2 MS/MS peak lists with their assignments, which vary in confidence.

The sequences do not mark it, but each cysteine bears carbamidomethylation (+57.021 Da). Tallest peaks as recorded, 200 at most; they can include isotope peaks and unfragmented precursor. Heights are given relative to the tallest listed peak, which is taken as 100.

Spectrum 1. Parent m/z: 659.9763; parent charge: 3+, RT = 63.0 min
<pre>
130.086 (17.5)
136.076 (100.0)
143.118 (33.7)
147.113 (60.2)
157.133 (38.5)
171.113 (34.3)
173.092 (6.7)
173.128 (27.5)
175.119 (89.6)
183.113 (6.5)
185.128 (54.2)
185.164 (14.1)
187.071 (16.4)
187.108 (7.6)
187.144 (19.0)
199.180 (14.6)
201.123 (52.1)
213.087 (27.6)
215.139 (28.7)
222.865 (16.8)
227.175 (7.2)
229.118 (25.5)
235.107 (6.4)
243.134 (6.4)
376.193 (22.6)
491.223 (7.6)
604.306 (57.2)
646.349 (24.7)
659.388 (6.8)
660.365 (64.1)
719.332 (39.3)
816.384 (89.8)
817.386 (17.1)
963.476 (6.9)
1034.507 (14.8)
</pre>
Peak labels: {"175.119": "y1", "376.193": "y3", "491.223": "y4", "604.306": "y5", "719.332": "y6", "816.384": "y7", "171.113": "b2", "143.118": "a2", "817.386": "y7 iso1"}
Peptide matches:
1) GLSTGLGDEGGFAPN[Deamidated]LDSNR (fairly confident, 90%)
Chemical formula: C82H128N24O33
Error: -0.2 ppm
Explained intensity: 37%
Backbone bonds with an ion: 7 of 19
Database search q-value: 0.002
Residues whose order the peaks leave open: G1-L2, S3-A13, S18-N19

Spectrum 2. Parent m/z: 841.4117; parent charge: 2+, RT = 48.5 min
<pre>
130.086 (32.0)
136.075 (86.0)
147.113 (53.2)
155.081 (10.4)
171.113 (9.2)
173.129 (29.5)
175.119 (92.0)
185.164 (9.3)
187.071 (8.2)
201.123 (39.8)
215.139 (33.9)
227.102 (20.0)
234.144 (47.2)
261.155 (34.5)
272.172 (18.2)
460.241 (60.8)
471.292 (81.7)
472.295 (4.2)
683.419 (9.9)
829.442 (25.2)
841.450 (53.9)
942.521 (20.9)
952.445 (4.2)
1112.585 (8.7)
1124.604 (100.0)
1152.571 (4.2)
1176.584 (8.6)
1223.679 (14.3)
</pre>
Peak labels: {"147.113": "y1", "261.155": "y3", "471.292": "y5", "829.442": "y8", "942.521": "y9", "1176.584": "y11", "130.086": "y1-17", "136.075": "imm. Y", "472.295": "y5 iso1"}
Peptide matches:
1) STGPYSM[Oxidation]ITQQ[Deamidated]PLGGK (tentative, 50%)
2) STGPYSM[Oxidation]ITQ[Deamidated]QPLGGK (doubtful, 35%)
Too few site-determining ions to place the modification firmly.

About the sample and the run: Proteolytic enzyme: trypsin. Recorded on Q Exactive.